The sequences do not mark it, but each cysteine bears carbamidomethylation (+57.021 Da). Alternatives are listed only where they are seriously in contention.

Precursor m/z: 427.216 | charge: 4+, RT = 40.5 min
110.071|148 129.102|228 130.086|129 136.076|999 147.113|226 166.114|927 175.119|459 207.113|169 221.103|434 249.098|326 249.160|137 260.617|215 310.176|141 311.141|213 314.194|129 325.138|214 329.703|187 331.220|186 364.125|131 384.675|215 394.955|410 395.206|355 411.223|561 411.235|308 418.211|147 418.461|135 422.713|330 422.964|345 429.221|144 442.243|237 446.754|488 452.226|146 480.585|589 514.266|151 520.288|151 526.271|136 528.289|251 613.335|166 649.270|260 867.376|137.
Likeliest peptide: EHDREFAYIVDRR
Reliability: 99%
Formula: C74H112N24O23
Explained intensity: 72%
Bonds covered: 9 of 12
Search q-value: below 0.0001
From protein: L-proline glycine betaine ABC transport system ATP-binding protein ProV (proV, A0AA86AJD5)
Protein positions: 305-317
Order not shown by the fragments: R4-E5, I9-D11
Fragment ions: 110.071: imm H, 136.076: imm Y, 166.114: y2++, 175.119: y1, 249.098: b2-H2O, 260.617: b4-H2O++, 314.194: y2-NH3, 325.138: b5-H2O++, 329.703: y5++, 331.220: y2, 364.125: b3-H2O, 394.955: y12++++, 395.206: y12++++ isotope, 411.235: y6++, 422.713: parent-H2O++++, 422.964: parent-NH3++++, 429.221: y3-NH3, 442.243: y10+++, 446.754: y7++, 480.585: y11+++, 520.288: y8++, 526.271: y12+++, 528.289: y4-NH3, 649.270: b5-H2O, 867.376: b7-H2O

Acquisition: The study's record names Sulfurospirillum multivorans and Sulfurospirillum cavolei NBRC 109482. Experimental condition: material: cells; extract: crude extract, short SDS gel cleanup. Enzyme: trypsin. Mass spectrometer: Orbitrap Fusion. Fragmentation method: HCD.